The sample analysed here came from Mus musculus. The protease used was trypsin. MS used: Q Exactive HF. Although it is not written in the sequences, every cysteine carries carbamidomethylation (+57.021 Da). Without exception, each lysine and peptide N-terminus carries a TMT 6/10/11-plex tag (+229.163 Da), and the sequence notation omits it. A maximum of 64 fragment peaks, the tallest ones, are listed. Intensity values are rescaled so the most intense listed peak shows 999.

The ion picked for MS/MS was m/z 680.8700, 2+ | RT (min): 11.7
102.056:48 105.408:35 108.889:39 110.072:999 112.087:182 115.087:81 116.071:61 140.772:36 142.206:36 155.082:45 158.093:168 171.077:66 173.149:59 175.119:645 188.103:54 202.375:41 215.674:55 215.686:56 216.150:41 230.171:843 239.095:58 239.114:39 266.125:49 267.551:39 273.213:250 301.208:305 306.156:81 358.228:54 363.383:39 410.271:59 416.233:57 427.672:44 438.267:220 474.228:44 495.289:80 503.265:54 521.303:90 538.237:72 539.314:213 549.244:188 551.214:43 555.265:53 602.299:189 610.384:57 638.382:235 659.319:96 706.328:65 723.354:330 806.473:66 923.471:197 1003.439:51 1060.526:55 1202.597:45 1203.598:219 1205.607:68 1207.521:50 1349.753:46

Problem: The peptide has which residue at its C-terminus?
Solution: R, that is, arginine.

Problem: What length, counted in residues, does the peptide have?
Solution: 10 amino acid residues.

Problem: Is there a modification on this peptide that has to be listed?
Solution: No modification to report.

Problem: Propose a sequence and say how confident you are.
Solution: AHTVPAHQDR, firm, 99%

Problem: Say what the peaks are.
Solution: 110.07 -> imm H, 112.09 -> imm R-17, 158.09 -> y1-17, 175.12 -> y1, 230.17 -> intact tag, 239.11 -> internal-HT, 266.13 -> internal-HQ, 273.21 -> a1, 301.21 -> b1, 306.16 -> internal-PAH, 410.27 -> a2, 438.27 -> b2, 521.30 -> b3-18, 538.24 -> y4-17, 539.31 -> b3, 549.24 -> internal-PAHQD, 555.27 -> y4, 610.38 -> a4, 638.38 -> b4, 706.33 -> y6-17, 723.35 -> y6, 806.47 -> b6, 923.47 -> y8, 1060.53 -> y9

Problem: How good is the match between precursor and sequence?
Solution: The calculated value is m/z 680.8678, and the resulting error is +3.2 ppm.

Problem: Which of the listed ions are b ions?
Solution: b1, b2, b3, b4 and b6.